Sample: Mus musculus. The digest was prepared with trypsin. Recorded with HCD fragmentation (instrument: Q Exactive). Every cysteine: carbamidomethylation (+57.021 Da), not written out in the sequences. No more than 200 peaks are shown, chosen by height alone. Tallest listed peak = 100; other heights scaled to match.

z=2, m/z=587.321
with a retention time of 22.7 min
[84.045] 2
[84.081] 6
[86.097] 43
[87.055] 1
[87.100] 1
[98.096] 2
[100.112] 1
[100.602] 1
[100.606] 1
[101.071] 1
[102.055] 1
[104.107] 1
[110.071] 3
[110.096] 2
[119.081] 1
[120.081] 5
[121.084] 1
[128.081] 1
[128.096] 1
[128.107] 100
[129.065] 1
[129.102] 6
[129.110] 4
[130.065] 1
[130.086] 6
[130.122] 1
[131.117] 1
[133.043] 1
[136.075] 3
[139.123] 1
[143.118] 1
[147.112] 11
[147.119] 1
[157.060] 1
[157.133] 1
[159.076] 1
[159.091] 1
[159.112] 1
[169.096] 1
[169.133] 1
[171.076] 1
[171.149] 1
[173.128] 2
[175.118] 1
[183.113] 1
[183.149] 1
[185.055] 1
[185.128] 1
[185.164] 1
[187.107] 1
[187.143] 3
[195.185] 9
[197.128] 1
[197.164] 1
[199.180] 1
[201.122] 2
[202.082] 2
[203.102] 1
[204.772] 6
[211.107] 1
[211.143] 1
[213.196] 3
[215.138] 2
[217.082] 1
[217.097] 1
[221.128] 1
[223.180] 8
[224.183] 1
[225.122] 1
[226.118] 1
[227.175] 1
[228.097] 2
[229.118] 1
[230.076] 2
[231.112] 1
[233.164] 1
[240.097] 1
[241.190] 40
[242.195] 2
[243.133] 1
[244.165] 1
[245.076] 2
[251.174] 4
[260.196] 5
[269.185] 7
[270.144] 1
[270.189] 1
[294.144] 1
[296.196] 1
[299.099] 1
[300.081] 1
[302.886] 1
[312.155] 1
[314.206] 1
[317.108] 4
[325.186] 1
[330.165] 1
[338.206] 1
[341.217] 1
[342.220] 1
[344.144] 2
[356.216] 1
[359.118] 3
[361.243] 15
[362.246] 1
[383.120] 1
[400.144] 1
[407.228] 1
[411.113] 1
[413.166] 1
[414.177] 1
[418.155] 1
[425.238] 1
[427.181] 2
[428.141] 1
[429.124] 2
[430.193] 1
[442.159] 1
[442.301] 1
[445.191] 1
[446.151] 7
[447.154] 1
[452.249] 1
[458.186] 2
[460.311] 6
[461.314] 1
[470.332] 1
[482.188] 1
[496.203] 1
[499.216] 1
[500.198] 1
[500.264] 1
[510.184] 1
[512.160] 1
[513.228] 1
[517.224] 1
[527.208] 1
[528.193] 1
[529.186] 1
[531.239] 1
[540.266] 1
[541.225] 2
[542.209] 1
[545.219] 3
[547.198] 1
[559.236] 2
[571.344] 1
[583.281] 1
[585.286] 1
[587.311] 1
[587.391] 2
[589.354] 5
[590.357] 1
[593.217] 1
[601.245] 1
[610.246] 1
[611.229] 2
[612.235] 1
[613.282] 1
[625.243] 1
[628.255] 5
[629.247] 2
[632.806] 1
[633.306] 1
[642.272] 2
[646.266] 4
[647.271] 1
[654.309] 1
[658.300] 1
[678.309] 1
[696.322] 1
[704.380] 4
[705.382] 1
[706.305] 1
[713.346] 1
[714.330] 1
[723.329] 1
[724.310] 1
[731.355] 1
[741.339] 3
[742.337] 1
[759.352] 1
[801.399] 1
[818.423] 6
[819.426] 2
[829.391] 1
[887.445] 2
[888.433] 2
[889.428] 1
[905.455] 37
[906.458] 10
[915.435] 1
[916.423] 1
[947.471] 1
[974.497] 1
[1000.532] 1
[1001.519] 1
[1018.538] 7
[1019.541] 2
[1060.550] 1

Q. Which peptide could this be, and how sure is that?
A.
#1 (+42.01)-LLSNDEVTIK (0.85)

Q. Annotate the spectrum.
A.
84.05 E-H2O immonium
84.08 K-NH3 immonium
86.10 L/I immonium
87.06 N immonium
87.10 L/I immonium isotope
102.06 E immonium
128.11 a1
129.10 y1-H2O
129.11 a1 isotope
130.09 y1-NH3
147.11 y1
173.13 internal LS-CO
183.11 internal LS-H2O
187.14 internal TI-CO
197.13 internal TI-H2O
201.12 internal LS
202.08 internal SN
211.11 internal EV-H2O
215.14 internal TI
217.08 internal DE-CO
229.12 internal EV
230.08 internal ND
241.19 a2
242.20 a2 isotope
245.08 internal DE
251.17 b2-H2O
260.20 y2
269.19 b2
270.19 b2 isotope
296.20 internal VTI-H2O
299.10 internal SND-H2O
312.16 internal EVT-H2O
314.21 internal VTI
317.11 internal SND
330.17 internal EVT
338.21 b3-H2O
344.14 internal DEV
356.22 b3
359.12 internal NDE
361.24 y3
362.25 y3 isotope
430.19 internal LSND
442.30 y4-H2O
445.19 internal DEVT
446.15 internal SNDE
447.15 internal SNDE isotope
452.25 b4-H2O
458.19 internal NDEV
460.31 y4
461.31 y4 isotope
571.34 y5-H2O
585.29 b5
589.35 y5
590.36 y5 isotope
696.32 b6-H2O
704.38 y6
705.38 y6 isotope
714.33 b6
801.40 y7-NH3
818.42 y7
819.43 y7 isotope
887.45 y8-H2O
888.43 y8-NH3
889.43 y8-NH3 isotope
905.46 y8
906.46 y8 isotope
1000.53 y9-H2O
1001.52 y9-NH3
1018.54 y9
1019.54 y9 isotope

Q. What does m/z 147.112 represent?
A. That's y1 at m/z 147.112, in other words the last residue (K), charge 1+.

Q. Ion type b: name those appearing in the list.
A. b2, b3, b5 and b6.

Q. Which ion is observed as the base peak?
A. Ion: a1. m/z: 128.107. Corresponds to the first residue (L), charge 1+, minus CO.